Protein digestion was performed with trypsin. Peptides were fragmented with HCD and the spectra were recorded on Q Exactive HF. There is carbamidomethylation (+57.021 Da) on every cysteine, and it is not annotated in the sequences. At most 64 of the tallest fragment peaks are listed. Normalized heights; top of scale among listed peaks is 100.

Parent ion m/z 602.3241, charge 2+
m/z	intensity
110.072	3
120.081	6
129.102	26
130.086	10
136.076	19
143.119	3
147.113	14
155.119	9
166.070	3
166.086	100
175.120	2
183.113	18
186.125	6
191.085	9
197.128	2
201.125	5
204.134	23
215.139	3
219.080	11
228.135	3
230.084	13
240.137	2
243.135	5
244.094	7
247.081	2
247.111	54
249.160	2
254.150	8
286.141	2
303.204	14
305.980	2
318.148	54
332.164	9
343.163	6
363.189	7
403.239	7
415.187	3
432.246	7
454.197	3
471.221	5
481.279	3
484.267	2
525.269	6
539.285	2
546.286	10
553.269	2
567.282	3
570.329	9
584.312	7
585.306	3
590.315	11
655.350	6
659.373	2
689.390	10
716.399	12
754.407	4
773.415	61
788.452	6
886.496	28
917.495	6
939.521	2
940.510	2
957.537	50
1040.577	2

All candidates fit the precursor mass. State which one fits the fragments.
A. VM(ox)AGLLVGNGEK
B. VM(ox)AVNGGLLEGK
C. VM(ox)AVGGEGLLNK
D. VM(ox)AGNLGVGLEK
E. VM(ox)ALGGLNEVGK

E, i.e. VM(ox)ALGGLNEVGK.

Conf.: almost certain
Fragment ions: 129.102: y1-18, 130.086: y1-17, 147.113: y1, 183.113: b2-64, 186.125: y2-18, 191.085: internal M(ox)A-28, 204.134: y2, 219.080: internal M(ox)A, 228.135: internal LN, 244.094: internal NE, 247.111: b2, 254.150: b3-64, 286.141: internal EVG, 303.204: y3, 318.148: b3, 332.164: internal M(ox)AL, 343.163: internal NEV, 432.246: y4, 481.279: b6-64, 546.286: y5, 570.329: parent-64^2, 659.373: y6, 716.399: y7, 773.415: y8, 886.496: y9, 939.521: y10-18, 940.510: y10-17, 957.537: y10, 1040.577: y11-64